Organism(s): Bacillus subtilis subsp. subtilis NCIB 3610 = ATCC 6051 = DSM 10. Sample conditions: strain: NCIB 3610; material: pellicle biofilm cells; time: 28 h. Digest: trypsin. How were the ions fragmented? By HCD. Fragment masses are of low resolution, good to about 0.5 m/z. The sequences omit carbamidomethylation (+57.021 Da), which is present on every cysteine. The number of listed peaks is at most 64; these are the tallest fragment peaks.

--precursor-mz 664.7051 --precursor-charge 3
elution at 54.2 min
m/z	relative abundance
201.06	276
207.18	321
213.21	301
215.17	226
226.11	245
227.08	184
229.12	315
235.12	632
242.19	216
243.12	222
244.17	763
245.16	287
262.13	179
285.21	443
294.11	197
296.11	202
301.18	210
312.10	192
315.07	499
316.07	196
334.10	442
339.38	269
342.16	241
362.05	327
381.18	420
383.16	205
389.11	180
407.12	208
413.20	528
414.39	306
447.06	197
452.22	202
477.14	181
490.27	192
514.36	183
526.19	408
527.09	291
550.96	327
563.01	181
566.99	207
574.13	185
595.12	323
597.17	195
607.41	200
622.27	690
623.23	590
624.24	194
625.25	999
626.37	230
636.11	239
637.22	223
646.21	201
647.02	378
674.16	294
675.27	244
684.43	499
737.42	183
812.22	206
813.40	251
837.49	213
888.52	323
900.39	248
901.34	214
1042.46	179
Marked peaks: y2+ 244.17; y3+ 315.07; y8+ 888.52; y12++ 636.11; y13++ 684.43; b2+ 285.21; b3+ 413.20; b3++ 207.18; b4+ 526.19; b5+ 625.25; b6++ 362.05; y2-H2O+ 226.11; b5+ M+1 626.37
Shortlist:
1. FHQIVPPADVDVFLVAPK | confident
Modified residues: none
Formula: C96H146N22O24
Monoisotopic mass: 1991.0880 Da
Mass error: +2.7 ppm
Matched intensity: 30%
Backbone bonds with an ion: 8 of 17
Protein match: Ketol-acid reductoisomerase (NADP(+)) (ilvC, P37253)
Position in protein: 113-130
Taxon: Bacillus subtilis
Neutral mass: 1991.093 Da
Cleavage: one end was not made by the enzyme
Residues the ladder does not order: F1-H2, P7-V10, D11-V15, P17-K18